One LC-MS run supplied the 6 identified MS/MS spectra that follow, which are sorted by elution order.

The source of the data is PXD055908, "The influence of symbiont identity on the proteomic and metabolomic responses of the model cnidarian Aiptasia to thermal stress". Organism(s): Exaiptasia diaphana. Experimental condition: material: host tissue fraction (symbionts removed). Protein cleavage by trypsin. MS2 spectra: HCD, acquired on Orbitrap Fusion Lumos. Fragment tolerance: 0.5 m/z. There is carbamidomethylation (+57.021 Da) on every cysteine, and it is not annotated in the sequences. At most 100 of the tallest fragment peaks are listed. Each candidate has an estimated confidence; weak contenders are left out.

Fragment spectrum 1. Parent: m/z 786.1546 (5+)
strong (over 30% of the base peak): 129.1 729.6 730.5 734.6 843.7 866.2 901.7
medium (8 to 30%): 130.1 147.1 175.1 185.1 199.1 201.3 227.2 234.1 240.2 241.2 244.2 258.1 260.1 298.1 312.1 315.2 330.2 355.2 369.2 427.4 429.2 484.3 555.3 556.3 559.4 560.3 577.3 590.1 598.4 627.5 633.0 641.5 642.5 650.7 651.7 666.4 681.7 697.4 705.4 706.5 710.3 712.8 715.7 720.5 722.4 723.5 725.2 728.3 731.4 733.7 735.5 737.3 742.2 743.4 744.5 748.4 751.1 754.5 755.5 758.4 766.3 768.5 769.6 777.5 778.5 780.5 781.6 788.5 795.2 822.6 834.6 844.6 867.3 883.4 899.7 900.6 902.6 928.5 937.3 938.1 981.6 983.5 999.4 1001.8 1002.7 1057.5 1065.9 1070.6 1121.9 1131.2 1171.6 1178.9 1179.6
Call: EGEEEKPAEATEEAAPEQEAASGEPPKEEEGAKEESK
Estimated confidence: 99%
Share of listed intensity explained: 18%
Cleavages seen: 10 of 36
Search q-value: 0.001
Protein: Failed axon connections protein (A0A913XQ18)
Annotation: y1-H2O at 129.1, y1 at 147.1, y2 at 234.1, b3-H2O at 298.1, y13++ at 729.6, y7 at 748.4, y16++ at 866.2, y17++ at 901.7, b9 at 999.4, y19++ at 1001.8, b10 at 1070.6, b11 at 1171.6

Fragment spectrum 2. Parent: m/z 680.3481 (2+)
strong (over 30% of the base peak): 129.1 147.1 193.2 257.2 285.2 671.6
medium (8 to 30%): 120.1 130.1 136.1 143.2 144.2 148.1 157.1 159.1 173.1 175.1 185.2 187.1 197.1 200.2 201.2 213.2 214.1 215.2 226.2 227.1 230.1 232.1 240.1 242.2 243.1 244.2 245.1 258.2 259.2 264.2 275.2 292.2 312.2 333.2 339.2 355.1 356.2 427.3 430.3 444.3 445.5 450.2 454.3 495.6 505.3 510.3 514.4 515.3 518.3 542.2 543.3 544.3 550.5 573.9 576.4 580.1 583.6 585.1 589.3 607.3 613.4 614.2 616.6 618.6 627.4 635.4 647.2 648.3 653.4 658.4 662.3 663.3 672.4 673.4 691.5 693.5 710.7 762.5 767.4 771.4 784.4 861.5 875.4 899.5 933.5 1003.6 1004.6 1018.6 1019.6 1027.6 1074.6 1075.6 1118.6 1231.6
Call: QDEIVSAWGNLK
Estimated confidence: 85%
Share of listed intensity explained: 18%
Cleavages seen: 3 of 11
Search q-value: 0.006
Protein: Spectrin alpha chain (A0A913XIN2)
Annotation: y1-H2O at 129.1, y1 at 147.1, imm(W) at 159.1, b2-H2O at 226.2, y2-H2O at 242.2, b2 at 244.2, b3-H2O at 355.1, b3-NH3 or y3-H2O at 356.2, y11++ at 616.6, prec-H2O++ at 671.6, y11 at 1231.6

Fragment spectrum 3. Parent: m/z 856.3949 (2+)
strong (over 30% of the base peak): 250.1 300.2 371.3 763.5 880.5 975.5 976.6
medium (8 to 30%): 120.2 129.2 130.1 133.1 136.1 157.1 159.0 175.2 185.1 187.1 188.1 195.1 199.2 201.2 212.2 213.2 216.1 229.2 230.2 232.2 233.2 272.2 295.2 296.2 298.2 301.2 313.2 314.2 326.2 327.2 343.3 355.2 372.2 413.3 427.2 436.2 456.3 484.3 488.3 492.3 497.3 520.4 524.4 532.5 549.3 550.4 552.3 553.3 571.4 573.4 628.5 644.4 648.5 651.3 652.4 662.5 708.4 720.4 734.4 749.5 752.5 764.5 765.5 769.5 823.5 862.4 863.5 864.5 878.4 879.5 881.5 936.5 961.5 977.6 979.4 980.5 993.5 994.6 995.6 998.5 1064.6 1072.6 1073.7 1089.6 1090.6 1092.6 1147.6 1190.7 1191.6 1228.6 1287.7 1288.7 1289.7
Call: ADLAIDDTKFTDGVCA
Estimated confidence: 99%
Share of listed intensity explained: 29%
Cleavages seen: 8 of 15
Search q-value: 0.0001
Protein: Metalloendopeptidase (A0A913X2K2)
Annotation: imm(F) at 120.2, a2 at 159.0, b2 at 187.1, y2 at 250.1, a3 at 272.2, b3 at 300.2, a4 at 343.3, b4 at 371.3, b4 M+1 at 372.2, a5 at 456.3, b5 at 484.3, a6 at 571.4, y14++ at 763.5, y7 at 769.5, y8-NH3 at 880.5, y8-NH3 M+1 at 881.5, y9 at 998.5, b11 at 1191.6, y11 at 1228.6

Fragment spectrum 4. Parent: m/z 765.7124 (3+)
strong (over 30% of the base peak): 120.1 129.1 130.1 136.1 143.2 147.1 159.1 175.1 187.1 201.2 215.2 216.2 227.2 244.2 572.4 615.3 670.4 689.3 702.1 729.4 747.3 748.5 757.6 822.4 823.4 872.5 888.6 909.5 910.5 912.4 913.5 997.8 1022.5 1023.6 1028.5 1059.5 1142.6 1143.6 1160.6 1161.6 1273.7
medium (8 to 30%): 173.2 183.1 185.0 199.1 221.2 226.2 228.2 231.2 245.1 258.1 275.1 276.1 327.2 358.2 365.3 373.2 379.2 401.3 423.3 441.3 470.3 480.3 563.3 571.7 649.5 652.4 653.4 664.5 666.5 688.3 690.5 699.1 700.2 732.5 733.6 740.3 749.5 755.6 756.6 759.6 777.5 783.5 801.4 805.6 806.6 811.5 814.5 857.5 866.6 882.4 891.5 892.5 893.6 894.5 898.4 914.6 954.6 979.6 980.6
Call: KGTPNGDLEFTILSGNNGDAFK
Estimated confidence: 99%
Share of listed intensity explained: 31%
Cleavages seen: 11 of 21
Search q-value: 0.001
Protein: Uncharacterized protein (A0A913X7I8)
Annotation: imm(F) at 120.1, y1-H2O at 129.1, y1 at 147.1, y3++ at 183.1, y3 at 365.3, a5 at 470.3, y4 at 480.3, b7-H2O at 652.4, b7 at 670.4, b8 at 783.5, y8 at 822.4, y8 M+1 at 823.4, b9-H2O at 894.5, y9 at 909.5, y9 M+1 at 910.5, b9 at 912.4, y10 at 1022.5, y10 M+1 at 1023.6, b10 at 1059.5, b11 at 1160.6, b11 M+1 at 1161.6, b12 at 1273.7

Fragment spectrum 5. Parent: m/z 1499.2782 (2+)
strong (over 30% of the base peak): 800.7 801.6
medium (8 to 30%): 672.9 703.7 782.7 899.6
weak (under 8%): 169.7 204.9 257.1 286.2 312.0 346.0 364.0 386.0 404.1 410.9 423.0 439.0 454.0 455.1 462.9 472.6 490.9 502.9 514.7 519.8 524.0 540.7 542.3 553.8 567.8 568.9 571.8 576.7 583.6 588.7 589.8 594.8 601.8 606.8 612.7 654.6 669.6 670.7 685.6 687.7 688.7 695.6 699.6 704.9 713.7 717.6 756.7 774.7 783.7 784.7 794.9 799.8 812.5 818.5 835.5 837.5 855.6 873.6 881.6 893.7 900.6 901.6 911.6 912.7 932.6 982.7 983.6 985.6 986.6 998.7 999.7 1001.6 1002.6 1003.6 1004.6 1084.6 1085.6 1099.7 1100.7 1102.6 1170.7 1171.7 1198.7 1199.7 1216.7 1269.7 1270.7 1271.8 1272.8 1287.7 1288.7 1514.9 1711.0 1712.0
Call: VGQPASFSVQTNAPVGSVTATVVPPSGVESK
Estimated confidence: 99%
Share of listed intensity explained: 64%
Cleavages seen: 12 of 30
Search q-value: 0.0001
Protein: Calponin-homology (CH) domain-containing protein (A0A913WYH0)
Annotation: b7 at 687.7, b7 M+1 at 688.7, y7 at 703.7, y8-H2O at 782.7, y8-H2O M+1 at 783.7, y8 at 800.7, y8 M+1 at 801.6, b9-H2O at 855.6, b9 at 873.6, y9 at 899.6, y9 M+1 at 900.6, y10 at 998.7, y10 M+1 at 999.7, b10 at 1001.6, b10 M+1 at 1002.6, y11 at 1099.7, y11 M+1 at 1100.7, b11 at 1102.6, y12 at 1170.7, y12 M+1 at 1171.7, b13-NH3 at 1270.7, y13 at 1271.8, y13 M+1 at 1272.8, b13 at 1287.7, b13 M+1 at 1288.7, y18 at 1711.0, y18 M+1 at 1712.0

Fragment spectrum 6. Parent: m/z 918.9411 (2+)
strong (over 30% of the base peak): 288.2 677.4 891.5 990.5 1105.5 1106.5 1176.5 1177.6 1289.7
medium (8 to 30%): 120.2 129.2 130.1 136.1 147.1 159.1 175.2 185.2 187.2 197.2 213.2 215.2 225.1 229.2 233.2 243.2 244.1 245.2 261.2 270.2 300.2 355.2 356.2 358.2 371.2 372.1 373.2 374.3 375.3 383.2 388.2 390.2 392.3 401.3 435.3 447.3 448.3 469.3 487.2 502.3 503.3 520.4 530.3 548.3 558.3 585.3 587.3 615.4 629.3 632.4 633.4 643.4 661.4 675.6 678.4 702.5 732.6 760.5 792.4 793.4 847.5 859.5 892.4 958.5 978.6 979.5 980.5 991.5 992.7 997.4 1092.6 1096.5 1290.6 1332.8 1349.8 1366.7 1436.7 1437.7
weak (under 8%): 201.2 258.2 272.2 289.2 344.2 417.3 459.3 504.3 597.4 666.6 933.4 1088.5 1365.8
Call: TGEIFLADVVDNDSWR
Estimated confidence: 99%
Share of listed intensity explained: 52%
Cleavages seen: 11 of 15
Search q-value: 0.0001
Protein: PurE domain-containing protein (A0A913XJA6)
Annotation: imm(F) at 120.2, y1 at 175.2, b3-H2O at 270.2, b3 at 288.2, y2-NH3 at 344.2, a4 at 373.2, b4-H2O at 383.2, b4 at 401.3, y3 at 448.3, a5 at 520.4, b5-H2O at 530.3, b5 at 548.3, a6 at 633.4, b6-H2O at 643.4, b6 at 661.4, y5 at 677.4, y5 M+1 at 678.4, y6 at 792.4, y6 M+1 at 793.4, b8 at 847.5, y7 at 891.5, y7 M+1 at 892.4, y8 at 990.5, y8 M+1 at 991.5, y9-NH3 at 1088.5, y9 at 1105.5, y9 M+1 at 1106.5, y10 at 1176.5, y10 M+1 at 1177.6, y11 at 1289.7, y11 M+1 at 1290.6, y12 at 1436.7, y12 M+1 at 1437.7